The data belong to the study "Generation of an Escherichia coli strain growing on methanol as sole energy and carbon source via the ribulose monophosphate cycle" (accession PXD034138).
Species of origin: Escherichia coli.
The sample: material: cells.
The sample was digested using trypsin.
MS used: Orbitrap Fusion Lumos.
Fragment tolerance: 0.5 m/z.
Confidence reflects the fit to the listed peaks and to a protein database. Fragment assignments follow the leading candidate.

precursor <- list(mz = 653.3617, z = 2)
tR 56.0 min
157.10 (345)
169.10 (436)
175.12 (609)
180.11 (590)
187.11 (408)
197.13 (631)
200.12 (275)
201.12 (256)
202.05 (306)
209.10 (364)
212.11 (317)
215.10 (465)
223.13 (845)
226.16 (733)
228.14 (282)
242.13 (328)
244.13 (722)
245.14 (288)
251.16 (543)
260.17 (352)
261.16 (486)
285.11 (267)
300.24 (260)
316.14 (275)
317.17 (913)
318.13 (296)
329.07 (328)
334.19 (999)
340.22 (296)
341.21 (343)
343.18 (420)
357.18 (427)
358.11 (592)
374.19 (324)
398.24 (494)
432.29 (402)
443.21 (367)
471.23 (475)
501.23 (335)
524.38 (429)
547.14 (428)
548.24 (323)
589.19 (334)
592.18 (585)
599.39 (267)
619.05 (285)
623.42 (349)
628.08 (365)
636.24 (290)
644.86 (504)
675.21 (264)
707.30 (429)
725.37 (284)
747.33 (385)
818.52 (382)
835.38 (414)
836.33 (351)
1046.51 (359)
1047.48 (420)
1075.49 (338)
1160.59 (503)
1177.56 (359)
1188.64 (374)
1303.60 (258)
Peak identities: 260.17 is y2 | 374.19 is y3 | 592.18 is y5 | 707.30 is y6 | 835.38 is y7 | 1177.56 is y11 | 589.19 is y11 2+ | 358.11 is b4 | 471.23 is b5 | 599.39 is b6 | 300.24 is b6 2+ | 1046.51 is b10 | 242.13 is y2-H2O | 340.22 is b4-H2O | 215.10 is a3
First choice: KGGDIKDFANLK
Match confidence: 99%
PTMs: none
Elemental formula: C58H96N16O18
Calculated monoisotopic mass: 1304.7089 Da
Mass error: -0.0 ppm
Explained intensity: 22%
Cleavages seen: 7 of 11
Source protein: Glutamate/aspartate import solute-binding protein (gltI, P37902)
Protein positions: 141-152